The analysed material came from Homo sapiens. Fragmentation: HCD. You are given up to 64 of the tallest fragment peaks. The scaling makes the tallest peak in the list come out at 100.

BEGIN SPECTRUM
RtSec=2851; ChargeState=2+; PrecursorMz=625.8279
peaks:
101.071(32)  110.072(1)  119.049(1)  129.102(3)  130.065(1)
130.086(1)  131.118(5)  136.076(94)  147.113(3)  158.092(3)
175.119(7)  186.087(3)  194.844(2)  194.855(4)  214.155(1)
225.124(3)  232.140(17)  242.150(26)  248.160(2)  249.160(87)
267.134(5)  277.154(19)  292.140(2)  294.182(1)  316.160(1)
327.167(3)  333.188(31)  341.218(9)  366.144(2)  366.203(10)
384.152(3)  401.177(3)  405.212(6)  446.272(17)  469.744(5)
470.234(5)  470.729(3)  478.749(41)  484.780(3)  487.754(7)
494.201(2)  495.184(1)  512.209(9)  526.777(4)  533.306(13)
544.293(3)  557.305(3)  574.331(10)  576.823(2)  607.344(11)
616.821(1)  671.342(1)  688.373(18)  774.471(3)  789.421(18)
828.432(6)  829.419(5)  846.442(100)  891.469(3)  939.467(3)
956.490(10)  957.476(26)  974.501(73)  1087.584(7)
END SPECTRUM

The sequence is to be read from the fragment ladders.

In neutral form, the 2+ precursor at m/z 625.8279 has a mass of 1249.641 Da.

Starting from water plus a proton (19.018), the y series reads from the C-terminus:
y1 175.119: +156.101 = R
y2 232.140: +57.021 = G
y3 333.188: +101.048 = T
y4 446.272: +113.084 = L/I
y5 574.331: +128.059 = Q
y6 688.373: +114.042 = N
y7 789.421: +101.048 = T
y8 846.442: +57.021 = G
y9 974.501: +128.059 = Q
y10 1087.584: +113.083 = L/I
Delta mass, final y ion to intact peptide (MH+): 163.06 = Y

From the N-terminus, the b series, with one proton (1.007) as its origin:
b2 277.154: +276.147 = a gap that fits L/I + Y (order open)
b3 405.212: +128.058 = Q

Sequence matched: YLQGTNQITGR (theoretical mass 1249.641 Da). The ladders do not distinguish L from I.

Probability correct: 99%
Marked peaks: y8 846.442, immonium Y 136.076, a2 249.160, y9 974.501, y9-H2O^2 478.749, immonium Q 101.071, y3 333.188, y9-NH3 957.476, internal LQ 242.150, b2 277.154, y6 688.373, y7 789.421, y2 232.140, y4 446.272, y5 574.331, y9-H2O 956.490, y10 1087.584, y1 175.119, y9^2 487.754, b3 405.212, y8-H2O 828.432, y8-NH3 829.419, y10^2 544.293, internal QGTN 401.177, internal QG 186.087, y1-NH3 158.092, y5-NH3 557.305, internal LQ-CO 214.155, prec-H2O^2 616.821, y6-NH3 671.342, y3-NH3 316.160